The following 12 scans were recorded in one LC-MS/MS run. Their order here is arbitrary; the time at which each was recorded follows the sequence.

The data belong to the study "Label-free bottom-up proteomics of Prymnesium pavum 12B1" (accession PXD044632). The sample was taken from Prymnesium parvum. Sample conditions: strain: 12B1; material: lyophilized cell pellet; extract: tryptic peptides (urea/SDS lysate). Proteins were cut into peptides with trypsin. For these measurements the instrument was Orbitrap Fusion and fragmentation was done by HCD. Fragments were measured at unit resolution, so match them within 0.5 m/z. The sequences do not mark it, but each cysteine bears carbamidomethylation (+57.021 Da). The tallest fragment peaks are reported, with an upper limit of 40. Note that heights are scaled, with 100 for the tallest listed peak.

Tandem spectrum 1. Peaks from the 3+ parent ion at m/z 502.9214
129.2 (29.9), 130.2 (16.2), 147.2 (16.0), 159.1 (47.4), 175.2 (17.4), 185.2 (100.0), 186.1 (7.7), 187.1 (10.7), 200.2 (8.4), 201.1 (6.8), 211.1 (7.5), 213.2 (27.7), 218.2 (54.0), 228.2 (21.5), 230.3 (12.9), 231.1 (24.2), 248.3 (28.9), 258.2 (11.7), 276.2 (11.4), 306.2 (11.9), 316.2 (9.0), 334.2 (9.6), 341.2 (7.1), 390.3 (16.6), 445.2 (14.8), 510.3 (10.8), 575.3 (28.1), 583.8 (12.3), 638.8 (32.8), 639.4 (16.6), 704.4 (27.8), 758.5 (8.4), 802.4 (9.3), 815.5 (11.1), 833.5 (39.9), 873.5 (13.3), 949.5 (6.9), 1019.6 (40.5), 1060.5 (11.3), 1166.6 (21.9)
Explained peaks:
* 147.2 = y1 +K
* 218.2 = y2 +A
* 390.3 = y4 +GD
* 575.3 = y6 +GK
* 704.4 = y7 +E
* 833.5 = y8 +E
* 1019.6 = y9 +W
* 510.3 = y9²⁺
* 1166.6 = y10 +F
* 583.8 = y10²⁺
* 213.2 = b2 +IV
* 341.2 = b3 +Q
* 129.2 = y1-H2O
* 200.2 = y2-H2O
* 316.2 = y3-NH3
* 815.5 = y8-H2O
* 638.8 = y11-H2O²⁺
* 185.2 = a2
* 159.1 = Imm-W
Best candidate: IVQFWEEGKGDAK (confident)
Elution time: 63.9 minutes

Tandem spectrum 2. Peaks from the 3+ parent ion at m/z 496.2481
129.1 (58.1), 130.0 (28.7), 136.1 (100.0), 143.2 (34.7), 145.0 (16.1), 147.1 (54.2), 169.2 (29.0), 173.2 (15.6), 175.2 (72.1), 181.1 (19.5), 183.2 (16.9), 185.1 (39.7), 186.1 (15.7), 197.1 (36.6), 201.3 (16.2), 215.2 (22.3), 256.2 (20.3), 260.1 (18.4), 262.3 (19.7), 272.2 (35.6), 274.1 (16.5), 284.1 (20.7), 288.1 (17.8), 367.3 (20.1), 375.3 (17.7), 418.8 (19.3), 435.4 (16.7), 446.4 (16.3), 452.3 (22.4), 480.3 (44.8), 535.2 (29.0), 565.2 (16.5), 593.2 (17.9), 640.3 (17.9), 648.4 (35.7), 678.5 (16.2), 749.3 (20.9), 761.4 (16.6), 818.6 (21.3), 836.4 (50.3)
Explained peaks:
* 147.1 = y1 +K
* 262.3 = y2 +D
* 593.2 = y5 +PM(+15.99)S
* 367.3 = b3 +RPL
* 480.3 = b4 +L
* 648.4 = b6 +PA
* 452.3 = a4
* 129.1 = a1 or y1-H2O
Best candidate: RPLLPADMPM(+15.99)SDK (confident)
Elution time: 66.4 minutes

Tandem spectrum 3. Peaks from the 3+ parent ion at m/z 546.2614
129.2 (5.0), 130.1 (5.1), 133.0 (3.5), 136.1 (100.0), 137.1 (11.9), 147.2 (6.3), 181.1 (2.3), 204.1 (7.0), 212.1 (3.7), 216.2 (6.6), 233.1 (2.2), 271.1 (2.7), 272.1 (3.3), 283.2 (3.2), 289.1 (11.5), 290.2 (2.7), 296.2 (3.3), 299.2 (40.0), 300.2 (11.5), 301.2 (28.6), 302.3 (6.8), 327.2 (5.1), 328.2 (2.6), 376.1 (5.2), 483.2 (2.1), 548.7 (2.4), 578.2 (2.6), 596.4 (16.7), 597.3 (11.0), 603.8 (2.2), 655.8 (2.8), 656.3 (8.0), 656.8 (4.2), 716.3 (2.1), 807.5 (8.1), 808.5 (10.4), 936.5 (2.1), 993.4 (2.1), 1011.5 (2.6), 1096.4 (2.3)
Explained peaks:
* 147.2 = y1 +K
* 204.1 = y2 +G
* 301.2 = y3 +P
* 596.4 = y6 +PPT
* 807.5 = y8 +PN
* 656.3 = y12²⁺
* 327.2 = b2 +YY
* 129.2 = y1-H2O
* 130.1 = y1-NH3
* 283.2 = y3-H2O
* 299.2 = a2
* 136.1 = Imm-Y
Best candidate: YYSQCKPNPPTPGK (confident)
Elution time: 30.6 minutes

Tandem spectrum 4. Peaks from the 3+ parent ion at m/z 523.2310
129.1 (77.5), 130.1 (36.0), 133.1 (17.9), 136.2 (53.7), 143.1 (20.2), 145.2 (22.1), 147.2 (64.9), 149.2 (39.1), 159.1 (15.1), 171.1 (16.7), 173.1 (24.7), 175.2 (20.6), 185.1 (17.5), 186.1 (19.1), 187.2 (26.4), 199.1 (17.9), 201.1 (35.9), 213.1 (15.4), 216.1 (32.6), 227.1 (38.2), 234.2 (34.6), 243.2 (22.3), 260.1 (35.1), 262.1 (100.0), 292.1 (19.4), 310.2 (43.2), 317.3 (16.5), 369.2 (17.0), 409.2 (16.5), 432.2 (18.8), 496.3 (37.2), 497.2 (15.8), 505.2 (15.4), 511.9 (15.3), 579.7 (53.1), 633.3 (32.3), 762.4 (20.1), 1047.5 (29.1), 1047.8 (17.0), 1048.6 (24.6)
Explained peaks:
* 147.2 = y1 +K
* 310.2 = y2 +Y
* 409.2 = y3 +V
* 496.3 = y4 +S
* 633.3 = y5 +H
* 317.3 = y5²⁺
* 762.4 = y6 +E
* 1047.5 = y9 +GDI
* 262.1 = b2 +TC
* 129.1 = y1-H2O
* 292.1 = y2-H2O
* 234.2 = a2
* 136.2 = Imm-Y
* 497.2 = y4 isotope
Best candidate: TCMQGDIEHSVYK (confident)
Elution time: 49.9 minutes

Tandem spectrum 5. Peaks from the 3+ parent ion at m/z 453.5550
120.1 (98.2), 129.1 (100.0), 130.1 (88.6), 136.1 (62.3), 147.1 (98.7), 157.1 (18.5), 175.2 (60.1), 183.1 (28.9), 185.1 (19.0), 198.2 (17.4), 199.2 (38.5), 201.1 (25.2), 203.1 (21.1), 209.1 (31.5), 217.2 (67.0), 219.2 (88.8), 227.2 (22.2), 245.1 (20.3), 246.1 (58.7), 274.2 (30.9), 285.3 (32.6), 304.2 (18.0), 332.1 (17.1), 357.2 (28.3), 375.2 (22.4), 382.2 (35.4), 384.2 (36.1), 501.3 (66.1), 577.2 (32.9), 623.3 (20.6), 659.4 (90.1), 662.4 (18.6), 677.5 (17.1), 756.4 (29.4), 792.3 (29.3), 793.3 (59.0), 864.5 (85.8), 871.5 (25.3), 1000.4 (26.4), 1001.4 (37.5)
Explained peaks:
* 147.1 = y1 +K
* 246.1 = y2 +V
* 375.2 = y3 +E
* 577.2 = y5 +SD
* 793.3 = y7 +SE
* 864.5 = y8 +A
* 1001.4 = y9 +H
* 501.3 = y9²⁺
* 623.3 = y11²⁺ +PF
* 129.1 = y1-H2O
* 357.2 = y3-H2O
* 183.1 = a2
* 120.1 = Imm-F
Best candidate: LPFHASESDEVK (confident)
Elution time: 43.7 minutes

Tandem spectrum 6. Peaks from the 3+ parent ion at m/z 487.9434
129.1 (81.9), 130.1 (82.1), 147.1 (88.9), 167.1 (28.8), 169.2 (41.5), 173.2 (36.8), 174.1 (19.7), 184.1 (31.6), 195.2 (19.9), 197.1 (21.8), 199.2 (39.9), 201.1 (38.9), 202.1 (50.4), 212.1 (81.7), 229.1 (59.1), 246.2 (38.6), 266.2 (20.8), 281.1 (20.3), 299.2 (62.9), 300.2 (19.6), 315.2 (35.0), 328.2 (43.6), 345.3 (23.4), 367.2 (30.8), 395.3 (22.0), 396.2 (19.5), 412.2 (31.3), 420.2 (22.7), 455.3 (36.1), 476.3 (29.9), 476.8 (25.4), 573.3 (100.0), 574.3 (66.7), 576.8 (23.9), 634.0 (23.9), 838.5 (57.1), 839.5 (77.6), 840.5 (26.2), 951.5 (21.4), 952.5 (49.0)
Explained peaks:
* 147.1 = y1 +K
* 246.2 = y2 +V
* 345.3 = y3 +V
* 173.2 = y3²⁺
* 476.3 = y4 +M
* 573.3 = y5 +P
* 838.5 = y8 +GAH
* 420.2 = y8²⁺
* 951.5 = y9 +I
* 576.8 = y11²⁺ +SL
* 455.3 = y13³⁺ +PN
* 197.1 = b2 +VP
* 129.1 = y1-H2O
* 169.2 = a2
Best candidate: VPNSLIGAHPMVVK (confident)
Elution time: 62.5 minutes

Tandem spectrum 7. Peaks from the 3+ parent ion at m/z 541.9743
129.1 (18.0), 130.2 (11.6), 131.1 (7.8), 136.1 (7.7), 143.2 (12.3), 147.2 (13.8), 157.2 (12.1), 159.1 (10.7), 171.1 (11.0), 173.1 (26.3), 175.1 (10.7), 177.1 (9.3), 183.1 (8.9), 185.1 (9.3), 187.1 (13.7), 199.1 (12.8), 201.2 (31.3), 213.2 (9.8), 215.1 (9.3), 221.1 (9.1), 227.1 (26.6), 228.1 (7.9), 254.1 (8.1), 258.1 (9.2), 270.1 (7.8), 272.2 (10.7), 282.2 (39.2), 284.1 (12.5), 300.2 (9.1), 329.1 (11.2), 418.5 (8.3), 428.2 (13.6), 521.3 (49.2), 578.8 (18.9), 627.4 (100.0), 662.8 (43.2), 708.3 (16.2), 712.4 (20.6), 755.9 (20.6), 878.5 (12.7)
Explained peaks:
* 175.1 = y1 +R
* 272.2 = y2 +P
* 428.2 = y3 +R
* 329.1 = y9³⁺
* 521.3 = y10²⁺ +G
* 578.8 = y11²⁺ +D
* 627.4 = y12²⁺ +P
* 662.8 = y13²⁺ +A
* 712.4 = y14²⁺ +V
* 755.9 = y15²⁺ +S
* 201.2 = b2 +LS
* 300.2 = b3 +V
* 157.2 = y1-H2O
* 254.1 = y2-H2O
* 183.1 = b2-H2O
* 282.2 = b3-H2O
* 173.1 = a2
Best candidate: LSVAPDGSVSLAVRPR (confident)
Elution time: 68.5 minutes

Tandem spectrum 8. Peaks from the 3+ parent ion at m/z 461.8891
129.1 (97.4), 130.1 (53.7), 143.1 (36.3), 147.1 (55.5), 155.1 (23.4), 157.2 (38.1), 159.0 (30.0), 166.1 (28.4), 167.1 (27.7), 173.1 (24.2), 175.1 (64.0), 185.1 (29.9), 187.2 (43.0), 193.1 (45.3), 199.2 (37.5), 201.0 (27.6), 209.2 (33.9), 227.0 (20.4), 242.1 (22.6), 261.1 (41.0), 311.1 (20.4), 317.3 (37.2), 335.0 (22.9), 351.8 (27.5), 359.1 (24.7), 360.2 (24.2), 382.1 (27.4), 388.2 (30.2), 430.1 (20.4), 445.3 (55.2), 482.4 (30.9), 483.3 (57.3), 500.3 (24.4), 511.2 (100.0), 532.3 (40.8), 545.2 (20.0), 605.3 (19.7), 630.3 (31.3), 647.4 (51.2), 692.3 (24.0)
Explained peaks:
* 175.1 = y1 +R
* 317.3 = y3 +AA
* 159.0 = y3²⁺
* 388.2 = y4 +A
* 445.3 = y5 +G
* 532.3 = y6 +S
* 647.4 = y7 +D
* 311.1 = b3 +RPG
* 382.1 = b4 +A
* 511.2 = b5 +E
* 129.1 = a1
* 605.3 = b13²⁺ or y13-H2O²⁺
Best candidate: RPGAEPEDSGAAAR (confident)
Elution time: 12.9 minutes

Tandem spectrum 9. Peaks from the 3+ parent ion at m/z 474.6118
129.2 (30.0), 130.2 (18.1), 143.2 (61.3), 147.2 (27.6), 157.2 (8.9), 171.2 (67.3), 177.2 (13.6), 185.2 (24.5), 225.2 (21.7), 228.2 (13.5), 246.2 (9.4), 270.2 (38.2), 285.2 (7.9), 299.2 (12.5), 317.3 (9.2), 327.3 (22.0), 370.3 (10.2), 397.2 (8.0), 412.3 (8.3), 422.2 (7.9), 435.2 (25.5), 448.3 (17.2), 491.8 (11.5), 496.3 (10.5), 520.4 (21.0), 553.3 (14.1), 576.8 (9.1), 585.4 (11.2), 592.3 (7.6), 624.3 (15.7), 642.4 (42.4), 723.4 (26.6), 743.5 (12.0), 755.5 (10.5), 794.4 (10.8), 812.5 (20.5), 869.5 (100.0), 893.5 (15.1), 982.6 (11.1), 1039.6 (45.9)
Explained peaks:
* 147.2 = y1 +K
* 246.2 = y2 +V
* 317.3 = y3 +A
* 448.3 = y4 +M
* 585.4 = y5 +H
* 642.4 = y6 +G
* 755.5 = y7 +L
* 812.5 = y8 +G
* 869.5 = y9 +G
* 435.2 = y9²⁺
* 982.6 = y10 +L
* 491.8 = y10²⁺
* 1039.6 = y11 +G
* 520.4 = y11²⁺
* 576.8 = y12²⁺ +I
* 171.2 = b2 +IG
* 270.2 = b3 +V
* 129.2 = y1-H2O
* 228.2 = y2-H2O
* 299.2 = y3-H2O
* 624.3 = y6-H2O
* 422.2 = b5-H2O
* 592.3 = b7-H2O
* 143.2 = a2
* 412.3 = a5
* 553.3 = b6 or b12²⁺
Best candidate: IGVIGLGGLGHMAVK (confident)
Elution time: 85.5 minutes

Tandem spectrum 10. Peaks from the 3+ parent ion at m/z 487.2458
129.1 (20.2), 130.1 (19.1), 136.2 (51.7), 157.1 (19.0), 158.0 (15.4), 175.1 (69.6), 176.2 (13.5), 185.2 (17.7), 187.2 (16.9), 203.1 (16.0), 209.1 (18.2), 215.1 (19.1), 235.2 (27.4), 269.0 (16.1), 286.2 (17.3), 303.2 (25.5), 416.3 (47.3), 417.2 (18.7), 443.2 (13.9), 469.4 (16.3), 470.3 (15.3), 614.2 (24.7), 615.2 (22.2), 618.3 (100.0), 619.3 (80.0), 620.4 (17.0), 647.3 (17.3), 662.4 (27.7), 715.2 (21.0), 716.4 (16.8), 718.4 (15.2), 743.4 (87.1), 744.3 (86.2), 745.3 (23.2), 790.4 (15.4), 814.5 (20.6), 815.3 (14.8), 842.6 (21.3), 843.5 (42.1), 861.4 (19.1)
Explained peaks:
* 175.1 = y1 +R
* 303.2 = y2 +Q
* 416.3 = y3 +L
* 618.3 = y5 +MA
* 136.2 = b2²⁺ +NR
* 614.2 = b5 +VDE
* 743.4 = b6 +E
* 286.2 = y2-NH3
* 469.4 = y4-H2O
* 417.2 = y3 isotope
Best candidate: NRVDEEVMALQR (confident)
Elution time: 62.0 minutes

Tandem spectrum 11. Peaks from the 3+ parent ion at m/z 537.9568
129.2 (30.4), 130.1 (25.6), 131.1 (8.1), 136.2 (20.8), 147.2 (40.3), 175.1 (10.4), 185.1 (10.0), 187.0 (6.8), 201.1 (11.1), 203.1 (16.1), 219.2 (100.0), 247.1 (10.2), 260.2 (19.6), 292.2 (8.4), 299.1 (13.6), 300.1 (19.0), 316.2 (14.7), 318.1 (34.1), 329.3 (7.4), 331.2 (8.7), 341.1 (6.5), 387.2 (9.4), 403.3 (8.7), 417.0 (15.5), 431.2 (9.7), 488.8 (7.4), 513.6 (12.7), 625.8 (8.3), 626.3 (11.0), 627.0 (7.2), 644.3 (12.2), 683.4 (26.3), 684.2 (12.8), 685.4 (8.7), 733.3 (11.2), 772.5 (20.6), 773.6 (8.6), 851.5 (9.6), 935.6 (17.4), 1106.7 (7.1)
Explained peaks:
* 147.2 = y1 +K
* 260.2 = y2 +L
* 331.2 = y3 +A
* 644.3 = y6 +ELA
* 772.5 = y7 +K
* 387.2 = y7²⁺
* 935.6 = y8 +Y
* 625.8 = y11²⁺ +SDL
* 683.4 = y12²⁺ +D
* 247.1 = b2 +FV
* 129.2 = y1-H2O
* 431.2 = b4-H2O
* 219.2 = a2
* 733.3 = b13²⁺ or y13²⁺
* 136.2 = Imm-Y
* 773.6 = y7 isotope
Best candidate: FVDSDLYKELAALK (confident)
Elution time: 103.6 minutes

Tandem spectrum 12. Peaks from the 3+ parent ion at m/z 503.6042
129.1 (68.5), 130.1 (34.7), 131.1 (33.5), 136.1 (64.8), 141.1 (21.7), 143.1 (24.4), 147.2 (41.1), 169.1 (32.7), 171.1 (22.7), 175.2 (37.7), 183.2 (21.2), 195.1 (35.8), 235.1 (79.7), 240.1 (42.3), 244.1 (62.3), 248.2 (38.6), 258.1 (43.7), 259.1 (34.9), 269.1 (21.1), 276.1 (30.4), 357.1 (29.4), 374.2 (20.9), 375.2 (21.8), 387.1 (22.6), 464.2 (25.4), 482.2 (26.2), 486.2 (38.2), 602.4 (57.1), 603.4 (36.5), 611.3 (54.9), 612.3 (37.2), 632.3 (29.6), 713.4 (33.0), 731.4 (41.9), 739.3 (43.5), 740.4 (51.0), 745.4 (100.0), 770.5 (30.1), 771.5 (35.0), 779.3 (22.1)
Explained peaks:
* 147.2 = y1 +K
* 244.1 = y2 +P
* 602.4 = y6
* 770.5 = y8 +PA
* 482.2 = b4
* 611.3 = b5 +E
* 739.3 = b6 +Q
* 129.1 = y1-H2O
* 269.1 = b2-NH3
* 464.2 = b4-H2O
* 258.1 = a2
Best candidate: ERPVEQPAAVSTPK (confident)
Elution time: 30.0 minutes